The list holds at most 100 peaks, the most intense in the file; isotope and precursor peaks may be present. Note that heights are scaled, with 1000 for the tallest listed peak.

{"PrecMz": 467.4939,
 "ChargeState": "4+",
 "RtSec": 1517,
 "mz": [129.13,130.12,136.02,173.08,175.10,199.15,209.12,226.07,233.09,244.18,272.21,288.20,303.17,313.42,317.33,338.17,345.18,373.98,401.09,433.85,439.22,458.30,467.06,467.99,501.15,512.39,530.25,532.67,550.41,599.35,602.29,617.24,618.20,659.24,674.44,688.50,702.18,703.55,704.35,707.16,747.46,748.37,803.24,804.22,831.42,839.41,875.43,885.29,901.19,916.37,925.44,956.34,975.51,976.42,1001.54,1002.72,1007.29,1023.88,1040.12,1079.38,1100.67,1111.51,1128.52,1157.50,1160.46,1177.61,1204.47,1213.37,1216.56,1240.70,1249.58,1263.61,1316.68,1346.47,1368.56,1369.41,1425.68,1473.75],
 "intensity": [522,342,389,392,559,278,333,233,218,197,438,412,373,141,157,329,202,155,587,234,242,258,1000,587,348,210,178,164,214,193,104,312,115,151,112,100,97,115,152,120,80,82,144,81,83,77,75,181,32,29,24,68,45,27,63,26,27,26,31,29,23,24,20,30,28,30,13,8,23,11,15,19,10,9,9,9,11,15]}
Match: AHELSPDDKAVSSEILR (prob. 99%)
Formula: C79H131N23O29 | Explained intensity: 25%
Fragment matches: 175.10 [y1] | 209.12 [b2] | 226.07 [b4 2+] | 288.20 [y2] | 338.17 [b3] | 401.09 [y3] | 530.25 [y4] | 532.67 [b10 2+] | 599.35 [y5-H2O or y16 3+] | 704.35 [y6] | 975.51 [b9-H2O] | 1100.67 [y10-NH3]

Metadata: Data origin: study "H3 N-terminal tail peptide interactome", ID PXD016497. The sample is from Xenopus laevis. The sample: material: egg extract; extract: biotinylated H3.3 N-terminal tail peptide pull-down, streptavidin beads. Proteins were cut into peptides with trypsin. Instrument = Orbitrap Fusion; fragmentation = HCD. Fragment masses are of low resolution, good to about 0.5 m/z.